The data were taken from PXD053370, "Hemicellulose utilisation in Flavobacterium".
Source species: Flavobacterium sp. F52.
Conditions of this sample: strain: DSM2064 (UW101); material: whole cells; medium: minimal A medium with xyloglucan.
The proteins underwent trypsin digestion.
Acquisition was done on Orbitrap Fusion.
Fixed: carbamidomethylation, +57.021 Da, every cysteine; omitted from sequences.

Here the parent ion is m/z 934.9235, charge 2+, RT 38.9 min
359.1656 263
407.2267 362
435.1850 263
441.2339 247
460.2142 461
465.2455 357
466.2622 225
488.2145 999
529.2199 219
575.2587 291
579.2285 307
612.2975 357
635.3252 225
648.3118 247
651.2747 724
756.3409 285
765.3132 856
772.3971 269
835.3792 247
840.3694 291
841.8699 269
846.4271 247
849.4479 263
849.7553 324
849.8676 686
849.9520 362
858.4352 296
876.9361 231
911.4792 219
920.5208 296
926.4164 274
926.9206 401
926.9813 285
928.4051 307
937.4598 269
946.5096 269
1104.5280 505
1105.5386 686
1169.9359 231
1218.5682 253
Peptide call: TAWEYNPSTDLWTER
Confidence: fairly high, 90%
Alternative assignments: none found
Modifications: none
Molecular formula: C84H117N21O28
Mass error: -2.8 ppm
Share of listed intensity explained: 40%
Bond coverage: 4 of 14
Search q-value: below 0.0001
What each peak is: 1104.5280 y9 | 1218.5682 y10 | 359.1656 b3 | 488.2145 b4 | 651.2747 b5 | 765.3132 b6 | 840.3694 y13-NH3(2+) | 460.2142 a4 | 926.4164 precursor-NH3(2+) | 926.9206 precursor-NH3(2+) 13C | 1105.5386 y9 13C